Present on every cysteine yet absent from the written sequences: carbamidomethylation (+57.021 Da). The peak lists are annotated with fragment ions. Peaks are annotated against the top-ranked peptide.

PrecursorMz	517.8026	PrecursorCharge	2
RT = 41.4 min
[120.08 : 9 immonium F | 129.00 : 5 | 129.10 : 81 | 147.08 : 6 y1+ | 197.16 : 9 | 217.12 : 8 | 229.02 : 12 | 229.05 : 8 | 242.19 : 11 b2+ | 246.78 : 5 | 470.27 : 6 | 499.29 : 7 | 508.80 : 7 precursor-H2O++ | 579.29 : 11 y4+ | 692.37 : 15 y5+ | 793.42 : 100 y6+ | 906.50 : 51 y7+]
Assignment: KLTLERFQ, 0.99
Bond coverage: 5 of 7
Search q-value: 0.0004

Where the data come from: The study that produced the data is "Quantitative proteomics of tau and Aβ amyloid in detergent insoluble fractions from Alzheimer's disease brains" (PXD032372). The sample is from Homo sapiens. Sample details: material: frontal cortex; clinical group: Alzheimer's disease. Digestion was done with Lys-N. MS2 spectra: HCD, acquired on Orbitrap Eclipse.